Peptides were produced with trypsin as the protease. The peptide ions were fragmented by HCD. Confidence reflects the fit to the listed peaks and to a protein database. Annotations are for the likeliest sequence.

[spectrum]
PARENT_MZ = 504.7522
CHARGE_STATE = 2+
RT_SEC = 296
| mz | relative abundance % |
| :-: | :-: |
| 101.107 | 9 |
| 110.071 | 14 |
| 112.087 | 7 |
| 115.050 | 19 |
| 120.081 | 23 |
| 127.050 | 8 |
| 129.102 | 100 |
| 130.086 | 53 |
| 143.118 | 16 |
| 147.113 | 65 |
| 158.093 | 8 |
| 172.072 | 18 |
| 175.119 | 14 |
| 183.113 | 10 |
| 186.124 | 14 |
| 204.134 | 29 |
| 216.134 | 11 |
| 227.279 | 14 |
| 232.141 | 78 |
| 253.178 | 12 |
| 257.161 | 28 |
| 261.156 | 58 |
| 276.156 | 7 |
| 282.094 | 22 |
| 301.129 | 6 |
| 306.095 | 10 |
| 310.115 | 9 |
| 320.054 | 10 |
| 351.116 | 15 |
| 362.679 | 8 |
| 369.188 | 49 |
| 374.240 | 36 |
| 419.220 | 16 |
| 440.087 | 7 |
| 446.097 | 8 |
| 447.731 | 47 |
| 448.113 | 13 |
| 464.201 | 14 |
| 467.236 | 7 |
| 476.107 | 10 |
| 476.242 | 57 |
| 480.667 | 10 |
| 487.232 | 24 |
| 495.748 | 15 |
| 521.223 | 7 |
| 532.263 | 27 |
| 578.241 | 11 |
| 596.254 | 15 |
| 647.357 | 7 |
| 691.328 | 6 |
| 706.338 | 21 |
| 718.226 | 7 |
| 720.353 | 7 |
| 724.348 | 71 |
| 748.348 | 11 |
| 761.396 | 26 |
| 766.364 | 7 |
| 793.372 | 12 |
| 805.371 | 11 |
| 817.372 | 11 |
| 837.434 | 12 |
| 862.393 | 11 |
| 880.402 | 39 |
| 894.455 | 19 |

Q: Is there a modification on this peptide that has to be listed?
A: None to report.

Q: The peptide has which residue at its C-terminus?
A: Residue: lysine (K).

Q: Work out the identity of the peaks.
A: a1 at 101.11, imm. H at 110.07, imm. F at 120.08, y1-H2O at 129.10, y1-NH3 at 130.09, y1 at 147.11, y2-H2O at 186.12, y2 at 204.13, precursor-H2O 2+ at 495.75, y6-H2O at 748.35, y6 at 766.36, b6 at 805.37, b7 at 862.39, y7 at 880.40

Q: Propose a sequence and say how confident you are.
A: KNDHFYGK
Est. probability: 90%

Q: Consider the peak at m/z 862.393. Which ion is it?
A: The ion b7 accounts for m/z 862.393: the first 7 residues (KNDHFYG), charge 1+.